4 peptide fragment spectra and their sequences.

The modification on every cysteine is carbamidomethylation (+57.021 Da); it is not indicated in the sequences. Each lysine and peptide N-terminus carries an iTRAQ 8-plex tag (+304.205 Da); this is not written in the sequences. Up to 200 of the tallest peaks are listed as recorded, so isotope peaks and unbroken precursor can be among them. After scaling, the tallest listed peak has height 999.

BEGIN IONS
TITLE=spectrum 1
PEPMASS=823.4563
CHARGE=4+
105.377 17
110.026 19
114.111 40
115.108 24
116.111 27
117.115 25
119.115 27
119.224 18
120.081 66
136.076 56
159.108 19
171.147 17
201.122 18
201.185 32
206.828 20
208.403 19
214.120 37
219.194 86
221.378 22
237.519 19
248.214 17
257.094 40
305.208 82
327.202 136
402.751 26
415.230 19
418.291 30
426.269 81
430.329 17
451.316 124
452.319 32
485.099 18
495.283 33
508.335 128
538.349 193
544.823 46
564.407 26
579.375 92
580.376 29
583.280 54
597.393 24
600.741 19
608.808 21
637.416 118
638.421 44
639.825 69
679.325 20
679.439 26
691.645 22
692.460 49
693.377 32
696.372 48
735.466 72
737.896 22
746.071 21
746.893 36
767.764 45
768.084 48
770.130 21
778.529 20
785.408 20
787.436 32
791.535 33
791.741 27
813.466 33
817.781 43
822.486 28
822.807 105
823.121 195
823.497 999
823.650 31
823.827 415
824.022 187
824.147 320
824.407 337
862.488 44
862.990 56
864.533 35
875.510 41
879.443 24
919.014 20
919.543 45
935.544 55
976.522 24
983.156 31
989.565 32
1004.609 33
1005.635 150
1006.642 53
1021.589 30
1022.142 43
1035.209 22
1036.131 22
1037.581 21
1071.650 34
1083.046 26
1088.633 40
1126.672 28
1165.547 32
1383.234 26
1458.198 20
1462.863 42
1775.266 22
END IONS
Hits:
  LSWIANVSTSTPVVLYEFDNLVSK (0.90)
Error: -3.0 ppm
Intensity explained: 15%
Source protein: glutamate--tRNA ligase (GluRS_1, B7FQ83)
Neutral mass: 3289.796 Da
Residues the ladder does not order: S2-A5, S8-D19, N20-L21
Fragment matches: reporter ion (114.111), reporter ion (115.108), reporter ion (116.111), reporter ion (117.115), reporter ion (119.115), imm(Y) (136.076), intact tag (305.208), b1 (418.291), y1 (451.316), y1 13C (452.319), y2 (538.349), y3 (637.416), y3 13C (638.421), y5 (864.533), b5 (875.510), b6 (989.565), b7 (1088.633)

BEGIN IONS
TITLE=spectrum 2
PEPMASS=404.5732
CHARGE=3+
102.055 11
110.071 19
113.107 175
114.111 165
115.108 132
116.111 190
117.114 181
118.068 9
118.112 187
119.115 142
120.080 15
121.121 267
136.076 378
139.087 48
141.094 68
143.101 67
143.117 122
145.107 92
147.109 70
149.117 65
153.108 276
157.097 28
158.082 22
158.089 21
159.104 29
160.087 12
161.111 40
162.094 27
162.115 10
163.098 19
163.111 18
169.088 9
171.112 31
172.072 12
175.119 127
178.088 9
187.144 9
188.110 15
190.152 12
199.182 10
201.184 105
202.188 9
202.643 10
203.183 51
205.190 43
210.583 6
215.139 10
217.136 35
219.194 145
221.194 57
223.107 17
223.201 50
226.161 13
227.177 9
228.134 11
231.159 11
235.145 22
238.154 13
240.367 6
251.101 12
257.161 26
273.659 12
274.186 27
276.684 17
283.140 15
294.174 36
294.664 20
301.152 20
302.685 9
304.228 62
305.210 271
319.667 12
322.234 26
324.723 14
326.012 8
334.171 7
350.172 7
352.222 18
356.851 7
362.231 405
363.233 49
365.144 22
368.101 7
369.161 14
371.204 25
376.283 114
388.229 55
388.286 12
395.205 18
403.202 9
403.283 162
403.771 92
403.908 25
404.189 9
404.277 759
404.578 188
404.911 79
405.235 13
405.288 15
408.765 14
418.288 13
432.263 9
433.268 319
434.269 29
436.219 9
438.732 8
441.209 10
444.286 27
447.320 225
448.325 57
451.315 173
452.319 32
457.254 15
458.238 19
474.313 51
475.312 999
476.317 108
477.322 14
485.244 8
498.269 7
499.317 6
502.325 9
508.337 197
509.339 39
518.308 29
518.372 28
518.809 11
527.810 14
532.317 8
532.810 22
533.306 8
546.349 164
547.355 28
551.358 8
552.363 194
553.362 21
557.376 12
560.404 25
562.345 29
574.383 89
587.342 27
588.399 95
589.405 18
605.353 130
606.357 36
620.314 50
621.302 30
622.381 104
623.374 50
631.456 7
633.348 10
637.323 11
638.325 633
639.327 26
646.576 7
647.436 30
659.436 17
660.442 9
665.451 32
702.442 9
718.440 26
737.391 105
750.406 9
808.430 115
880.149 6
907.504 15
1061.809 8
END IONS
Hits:
  VAVYSNVR (0.99)
Error: +0.1 ppm
Intensity explained: 47%
Source protein: H(+)-exporting diphosphatase (PHATR_21183, B5Y460)
Neutral mass: 1210.698 Da
Residues the ladder does not order: Y4-S5
Fragment matches: reporter ion (113.107), reporter ion (114.111), reporter ion (115.108), reporter ion (116.111), reporter ion (117.114), reporter ion (118.112), reporter ion (119.115), reporter ion (121.121), imm(Y) (136.076), internal-AV-CO (143.117), y1-NH3 (158.089), internal-AV (171.112), y1 (175.119), internal-YS-CO (223.107), internal-YS (251.101), y2-NH3 (257.161), y2 (274.186), internal-SNV-H2O (283.140), internal-SNV (301.152), intact tag (305.210), y5++ (319.667), internal-VYS (350.172), internal-YSN (365.144), y3-NH3 (371.204), a1 (376.283), y3 (388.229), a2 (447.320), a2 13C (448.325), y4-H2O (457.254), y4-NH3 (458.238), b2 (475.312), b2 13C (476.317), b2 13C2 (477.322), b3 (574.383), prec++ (606.357), y5-H2O (620.314), y5-NH3 (621.302), y5 (638.325), y5 13C (639.327), y6 (737.391), y7 (808.430)

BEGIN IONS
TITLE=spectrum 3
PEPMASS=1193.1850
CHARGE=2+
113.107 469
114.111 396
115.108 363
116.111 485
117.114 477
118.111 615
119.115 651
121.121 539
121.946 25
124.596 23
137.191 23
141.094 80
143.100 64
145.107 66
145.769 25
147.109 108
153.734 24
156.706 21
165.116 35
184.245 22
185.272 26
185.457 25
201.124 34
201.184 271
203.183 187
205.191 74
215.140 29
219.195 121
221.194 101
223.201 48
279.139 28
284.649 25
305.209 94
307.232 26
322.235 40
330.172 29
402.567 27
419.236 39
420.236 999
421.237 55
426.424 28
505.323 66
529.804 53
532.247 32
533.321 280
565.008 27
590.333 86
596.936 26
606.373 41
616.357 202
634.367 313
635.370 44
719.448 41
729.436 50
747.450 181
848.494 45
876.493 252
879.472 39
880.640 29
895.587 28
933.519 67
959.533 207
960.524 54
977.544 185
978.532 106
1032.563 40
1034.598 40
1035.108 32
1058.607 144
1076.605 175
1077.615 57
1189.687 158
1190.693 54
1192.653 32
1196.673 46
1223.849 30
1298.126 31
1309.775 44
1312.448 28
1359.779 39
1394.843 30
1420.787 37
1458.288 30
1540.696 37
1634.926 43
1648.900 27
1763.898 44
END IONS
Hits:
  DLTIETVLSTKEEVVT (0.99)
Error: +1.8 ppm
Intensity explained: 75%
Source protein: Translation initiation factor beta propellor-like domain-containing protein (PTTT1_LOCUS53454, A0A8J9X8R0)
Neutral mass: 2384.355 Da
Residues the ladder does not order: S9-E13, V14-T16
Fragment matches: reporter ion (113.107), reporter ion (114.111), reporter ion (115.108), reporter ion (116.111), reporter ion (117.114), reporter ion (118.111), reporter ion (119.115), reporter ion (121.121), y2-H2O (201.124), internal-LT (215.140), intact tag (305.209), b1 (420.236), b1 13C (421.237), a2 (505.323), b2 (533.321), a3 (606.373), b3-H2O (616.357), b3 (634.367), b3 13C (635.370), b4-H2O (729.436), b4 (747.450), a5 (848.494), b5 (876.493), b6-H2O (959.533), b6 (977.544), b13++ (1034.598), b13++ 13C (1035.108), b7-H2O (1058.607), b7 (1076.605), b7 13C (1077.615), b8 (1189.687), b8 13C (1190.693), y8 (1196.673), b10-H2O (1359.779)

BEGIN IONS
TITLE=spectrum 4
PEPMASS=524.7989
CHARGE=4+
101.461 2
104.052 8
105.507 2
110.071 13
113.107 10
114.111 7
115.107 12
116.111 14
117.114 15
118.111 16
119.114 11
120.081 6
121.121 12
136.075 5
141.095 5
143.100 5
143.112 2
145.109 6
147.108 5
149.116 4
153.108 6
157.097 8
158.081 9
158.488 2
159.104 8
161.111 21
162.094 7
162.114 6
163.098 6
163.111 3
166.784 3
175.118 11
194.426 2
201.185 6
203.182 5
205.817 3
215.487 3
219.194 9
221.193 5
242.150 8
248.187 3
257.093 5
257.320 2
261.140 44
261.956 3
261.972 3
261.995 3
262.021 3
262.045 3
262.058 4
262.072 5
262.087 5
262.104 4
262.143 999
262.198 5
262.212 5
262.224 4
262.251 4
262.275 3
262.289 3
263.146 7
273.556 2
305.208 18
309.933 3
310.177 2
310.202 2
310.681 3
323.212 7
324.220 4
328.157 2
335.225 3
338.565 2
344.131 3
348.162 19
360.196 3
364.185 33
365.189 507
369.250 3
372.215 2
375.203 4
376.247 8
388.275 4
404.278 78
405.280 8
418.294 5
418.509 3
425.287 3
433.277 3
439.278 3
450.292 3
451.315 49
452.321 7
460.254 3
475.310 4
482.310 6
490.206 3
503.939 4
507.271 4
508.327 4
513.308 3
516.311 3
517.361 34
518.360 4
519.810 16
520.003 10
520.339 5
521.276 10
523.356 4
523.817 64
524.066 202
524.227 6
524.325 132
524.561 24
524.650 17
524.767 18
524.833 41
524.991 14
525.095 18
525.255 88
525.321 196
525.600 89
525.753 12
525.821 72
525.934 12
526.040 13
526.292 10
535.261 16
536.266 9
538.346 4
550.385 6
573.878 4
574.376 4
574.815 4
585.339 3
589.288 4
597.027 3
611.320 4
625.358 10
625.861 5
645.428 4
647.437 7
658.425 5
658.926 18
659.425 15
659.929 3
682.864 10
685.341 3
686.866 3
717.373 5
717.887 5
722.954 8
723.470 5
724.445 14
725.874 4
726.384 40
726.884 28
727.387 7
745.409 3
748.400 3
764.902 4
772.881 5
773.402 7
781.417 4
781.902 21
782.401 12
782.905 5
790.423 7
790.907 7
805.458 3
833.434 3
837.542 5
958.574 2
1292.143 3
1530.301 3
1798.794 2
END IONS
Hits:
  VIQSDTSSHLSSVK (0.90)
Error: -3.3 ppm
Intensity explained: 13%
Source protein: RNA helicase (PTTT1_LOCUS40866, A0A8J9TUN7)
Neutral mass: 2095.166 Da
Residues the ladder does not order: T6-L10
Fragment matches: imm(H) (110.071), reporter ion (113.107), reporter ion (114.111), reporter ion (115.107), reporter ion (116.111), reporter ion (117.114), reporter ion (118.111), reporter ion (119.114), reporter ion (121.121), intact tag (305.208), y3-H2O++ (310.202), b1 (404.278), b1 13C (405.280), y1 (451.315), y1 13C (452.321), b2 (517.361), b2 13C (518.360), y2 (550.385), y9++ (625.358), y9++ 13C (625.861), y10++ (682.864), b10++ (686.866), y11-H2O++ (717.373), y4 (724.445), y11++ (726.384), y11++ 13C (726.884), y11++ 13C2 (727.387), y12-NH3++ (781.902), y12-NH3++ 13C (782.401), y12-NH3++ 13C2 (782.905)

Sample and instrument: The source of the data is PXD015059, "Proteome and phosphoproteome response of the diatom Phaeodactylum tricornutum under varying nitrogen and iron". The origin of the sample is Phaeodactylum tricornutum. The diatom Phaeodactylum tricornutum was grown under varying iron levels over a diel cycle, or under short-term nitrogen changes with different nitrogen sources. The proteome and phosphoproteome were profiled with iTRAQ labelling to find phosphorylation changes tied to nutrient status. Digestion protease: trypsin. Run on LTQ Orbitrap Velos.